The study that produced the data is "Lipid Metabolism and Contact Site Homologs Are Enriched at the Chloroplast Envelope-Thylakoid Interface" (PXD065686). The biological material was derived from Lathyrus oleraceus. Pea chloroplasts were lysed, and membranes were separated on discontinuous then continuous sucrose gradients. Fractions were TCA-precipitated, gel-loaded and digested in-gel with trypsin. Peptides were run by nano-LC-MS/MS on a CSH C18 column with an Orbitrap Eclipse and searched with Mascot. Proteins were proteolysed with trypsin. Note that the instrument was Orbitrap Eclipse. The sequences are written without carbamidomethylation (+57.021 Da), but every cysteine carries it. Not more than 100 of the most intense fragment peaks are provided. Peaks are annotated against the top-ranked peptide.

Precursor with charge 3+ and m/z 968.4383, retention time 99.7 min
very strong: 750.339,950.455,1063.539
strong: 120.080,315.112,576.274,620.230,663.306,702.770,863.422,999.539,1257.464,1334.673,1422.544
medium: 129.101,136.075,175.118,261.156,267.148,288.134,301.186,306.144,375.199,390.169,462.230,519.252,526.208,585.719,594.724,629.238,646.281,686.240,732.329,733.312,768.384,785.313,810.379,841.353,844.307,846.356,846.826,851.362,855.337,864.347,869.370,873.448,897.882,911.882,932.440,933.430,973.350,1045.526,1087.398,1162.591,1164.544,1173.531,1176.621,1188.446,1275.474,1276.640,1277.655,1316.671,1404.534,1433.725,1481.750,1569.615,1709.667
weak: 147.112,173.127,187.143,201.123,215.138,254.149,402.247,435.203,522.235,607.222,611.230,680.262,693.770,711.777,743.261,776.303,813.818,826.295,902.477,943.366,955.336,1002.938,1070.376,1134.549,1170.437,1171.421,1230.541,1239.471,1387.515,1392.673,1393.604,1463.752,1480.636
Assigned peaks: 120.080 [immonium F] | 129.101 [y1-H2O] | 147.112 [y1] | 173.127 [LS-CO internal] | 187.143 [TI-CO internal] | 201.123 [LS internal] | 215.138 [TI internal] | 261.156 [y2] | 288.134 [FGT-H2O internal] | 306.144 [FGT internal] | 315.112 [b3] | 375.199 [y3] | 462.230 [y4] | 519.252 [y5] | 526.208 [b5] | 576.274 [y6] | 646.281 [y7-NH3] | 663.306 [y7] | 686.240 [b6] | 732.329 [y8-H2O] | 733.312 [y8-NH3] | 743.261 [b7] | 750.339 [y8] | 826.295 [b8-H2O] | 844.307 [b8] | 863.422 [y9] | 932.440 [y10-H2O] | 933.430 [y10-NH3] | 950.455 [y10] | 955.336 [b9-H2O] | 973.350 [b9] | 1045.526 [y11-H2O] | 1063.539 [y11] | 1070.376 [b10-NH3] | 1087.398 [b10] | 1170.437 [b11-H2O] | 1171.421 [b11-NH3] | 1176.621 [y12] | 1188.446 [b11] | 1257.464 [b12-H2O] | 1275.474 [b12] | 1316.671 [y14-H2O] | 1404.534 [b13-H2O] | 1422.544 [b13] | 1463.752 [y15-H2O] | 1481.750 [y15] | 1569.615 [b14] | 1709.667 [b16-H2O]
Proposed peptide: GPCPNCGTENTSFFGTILSISSGGSNNK, fairly high, 95%
Modified residues: only the fixed ones
Calculated monoisotopic mass: 2902.2862 Da
Mass error: +2.4 ppm
Share of listed intensity explained: 66%
Neutral mass: 2902.293 Da
Stretches of unproven order: G1-C3, P4-N5, G15-T16
Likely also present: FREYVDTFDGYSFNYPSNWIQVR, charge 3, m/z 968.45; its peaks: 175.118 [y1] | 402.247 [y3] | 810.379 [b6] | 999.539 [y8] | 1230.541 [b10] | 1276.640 [y10] | 1393.604 [b11] | 1480.636 [b12]